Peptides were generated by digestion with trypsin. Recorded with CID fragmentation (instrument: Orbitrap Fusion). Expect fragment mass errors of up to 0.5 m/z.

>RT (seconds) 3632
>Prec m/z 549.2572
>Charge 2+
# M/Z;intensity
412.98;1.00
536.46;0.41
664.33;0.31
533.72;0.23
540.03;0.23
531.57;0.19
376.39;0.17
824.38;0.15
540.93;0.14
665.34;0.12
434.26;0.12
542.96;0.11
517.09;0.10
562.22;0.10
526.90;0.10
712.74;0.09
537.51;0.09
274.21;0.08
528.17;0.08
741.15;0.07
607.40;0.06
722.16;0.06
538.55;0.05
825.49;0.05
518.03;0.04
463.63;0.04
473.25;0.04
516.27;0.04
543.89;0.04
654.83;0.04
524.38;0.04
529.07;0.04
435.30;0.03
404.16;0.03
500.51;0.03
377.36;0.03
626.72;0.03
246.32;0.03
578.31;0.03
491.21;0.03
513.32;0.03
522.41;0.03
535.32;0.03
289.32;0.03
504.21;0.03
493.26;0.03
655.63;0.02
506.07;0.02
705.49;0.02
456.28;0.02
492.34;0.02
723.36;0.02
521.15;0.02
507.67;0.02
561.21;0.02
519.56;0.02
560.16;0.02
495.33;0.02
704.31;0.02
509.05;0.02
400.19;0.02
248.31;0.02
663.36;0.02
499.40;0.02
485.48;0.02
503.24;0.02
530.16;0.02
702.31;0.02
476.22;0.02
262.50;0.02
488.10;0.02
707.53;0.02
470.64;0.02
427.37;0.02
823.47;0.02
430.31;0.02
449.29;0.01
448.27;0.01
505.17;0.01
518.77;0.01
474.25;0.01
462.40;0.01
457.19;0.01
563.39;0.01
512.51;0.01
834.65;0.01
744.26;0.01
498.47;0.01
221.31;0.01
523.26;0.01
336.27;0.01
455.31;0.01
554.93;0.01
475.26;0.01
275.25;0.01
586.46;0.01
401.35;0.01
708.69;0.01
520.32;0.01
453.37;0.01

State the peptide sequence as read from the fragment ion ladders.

Precursor m/z = 549.2572, charge = 2+, neutral mass = 1096.500 Da.

y series (read from the C-terminus; start 19.018, water plus a proton):
y1 376.39: +357.37 = K(+229.16)
y2 536.46: +160.07 = C(+57.02)
y3 607.40: +70.94 = A
y4 664.33: +56.93 = G
y5 824.38: +160.05 = C(+57.02)
Difference between MH+ and the last y ion: 273.13 = a mass that would fit C(+57.02) + L/I, or S + W

In the b series, reading runs from the N-terminus and begins at a proton (1.007):
b2 274.21: +273.20 = a mass that would fit C(+57.02) + L/I, or S + W
b3 434.26: +160.05 = C(+57.02)
b4 491.21: +56.95 = G
b5 562.22: +71.01 = A
b6 722.16: +159.94 = C(+57.02)
The whole peptide (MH+ - H2O) lies 357.34 above the last b ion, matching K(+229.16)

From these steps alone: <273.20>C[Carbamidomethyl]GAC[Carbamidomethyl]K[TMT6plex].

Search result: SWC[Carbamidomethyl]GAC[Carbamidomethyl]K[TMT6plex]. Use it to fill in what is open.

273.20: SW, 273.111 by calculation
Total: 1096.500 Da calculated, 1096.500 Da from the precursor.

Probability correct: 99%
Identified fragments:
y1: 376.39
y2: 536.46
y3: 607.40
y4: 664.33
y5: 824.38
y5(2+): 412.98
b2: 274.21
b3: 434.26
b4: 491.21
b5: 562.22
b6: 722.16
b4-H2O: 473.25
a2: 246.32
y1 M+1: 377.36
b3 M+1: 435.30
b4-H2O M+1: 474.25
y2 M+1: 537.51
b5 M+1: 563.39
y4 M+1: 665.34
b6 M+1: 723.36
y5 M+1: 825.49